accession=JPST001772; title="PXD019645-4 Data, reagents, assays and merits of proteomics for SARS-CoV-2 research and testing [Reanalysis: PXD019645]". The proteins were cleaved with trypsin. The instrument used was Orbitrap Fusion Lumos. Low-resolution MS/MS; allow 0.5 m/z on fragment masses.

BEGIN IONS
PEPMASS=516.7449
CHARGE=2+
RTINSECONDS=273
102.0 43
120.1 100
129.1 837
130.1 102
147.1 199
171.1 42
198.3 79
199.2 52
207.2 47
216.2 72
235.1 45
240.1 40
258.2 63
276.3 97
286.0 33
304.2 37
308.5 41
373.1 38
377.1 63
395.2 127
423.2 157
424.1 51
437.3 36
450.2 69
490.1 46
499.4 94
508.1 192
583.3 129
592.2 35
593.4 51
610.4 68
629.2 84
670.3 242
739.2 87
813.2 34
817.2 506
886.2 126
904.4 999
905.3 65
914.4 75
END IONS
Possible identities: {"KSFSC(cam)FEK": "99%"}
PTMs: carbamidomethylation on C5 | Explained intensity: 75% | Cleavages seen: 7 of 7 | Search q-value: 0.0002 | Order not fixed by the main ion series: none
Peak identities: y1+ = 147.1; y2+ = 276.3; y3+ = 423.2; y4+ = 583.3; y5+ = 670.3; y6+ = 817.2; y7+ = 904.4; b2+ = 216.2; b4+ = 450.2; b5+ = 610.4; b7+ = 886.2; y1-H2O+ = 129.1; y2-H2O+ = 258.2; b2-H2O+ = 198.3; b5-H2O+ = 592.2; b6-H2O+ = 739.2; F immonium = 120.1; y3+ M+1 = 424.1; y7+ M+1 = 905.3